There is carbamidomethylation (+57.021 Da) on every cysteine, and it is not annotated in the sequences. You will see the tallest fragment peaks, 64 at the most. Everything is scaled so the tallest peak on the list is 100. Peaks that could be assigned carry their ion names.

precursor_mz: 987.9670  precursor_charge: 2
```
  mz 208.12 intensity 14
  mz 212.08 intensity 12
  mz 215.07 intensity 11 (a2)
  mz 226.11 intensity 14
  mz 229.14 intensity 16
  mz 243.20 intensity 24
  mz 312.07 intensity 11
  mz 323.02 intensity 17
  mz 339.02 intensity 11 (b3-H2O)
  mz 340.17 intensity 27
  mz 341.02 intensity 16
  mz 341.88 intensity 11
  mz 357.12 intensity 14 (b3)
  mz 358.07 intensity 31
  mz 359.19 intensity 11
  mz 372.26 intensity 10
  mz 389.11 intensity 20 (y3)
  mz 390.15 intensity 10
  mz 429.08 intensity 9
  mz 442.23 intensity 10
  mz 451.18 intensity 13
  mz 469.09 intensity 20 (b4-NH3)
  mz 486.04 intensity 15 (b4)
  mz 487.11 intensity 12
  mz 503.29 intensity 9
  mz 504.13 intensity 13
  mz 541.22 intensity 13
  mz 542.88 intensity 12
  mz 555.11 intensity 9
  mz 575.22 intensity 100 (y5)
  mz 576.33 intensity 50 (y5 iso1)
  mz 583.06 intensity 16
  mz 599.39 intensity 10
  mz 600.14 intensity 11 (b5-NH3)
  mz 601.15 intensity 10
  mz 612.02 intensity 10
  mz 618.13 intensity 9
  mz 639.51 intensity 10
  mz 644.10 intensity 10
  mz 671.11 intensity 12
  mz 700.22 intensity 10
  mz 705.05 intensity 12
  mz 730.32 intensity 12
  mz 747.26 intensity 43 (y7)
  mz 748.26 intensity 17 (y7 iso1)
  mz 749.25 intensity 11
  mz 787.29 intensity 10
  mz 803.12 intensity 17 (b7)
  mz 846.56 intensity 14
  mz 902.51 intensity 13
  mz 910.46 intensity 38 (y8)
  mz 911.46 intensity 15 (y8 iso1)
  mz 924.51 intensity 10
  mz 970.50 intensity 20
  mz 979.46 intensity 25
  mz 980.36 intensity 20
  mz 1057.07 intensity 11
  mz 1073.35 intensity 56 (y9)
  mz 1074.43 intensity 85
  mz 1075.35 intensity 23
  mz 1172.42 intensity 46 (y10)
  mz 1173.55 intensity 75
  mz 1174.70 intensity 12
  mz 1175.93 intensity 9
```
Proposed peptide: KNNEMSVVYYGDGETIR
Conf.: 99%
Precursor error: +2.1 ppm
Matched intensity: 38%
Backbone bonds with an ion: 8 of 16
Stretches of unproven order: K1-N3, M5-V7, G11-D12, G13-E14, T15-R17

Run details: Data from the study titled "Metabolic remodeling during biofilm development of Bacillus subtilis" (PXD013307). organism=Bacillus subtilis subsp. subtilis NCIB 3610 = ATCC 6051 = DSM 10. Sample details: strain: NCIB 3610; material: pellicle biofilm cells; time: 28 h. Digestion enzyme: trypsin. Acquired with HCD fragmentation. The fragment scans are low resolution (about ±0.5 m/z).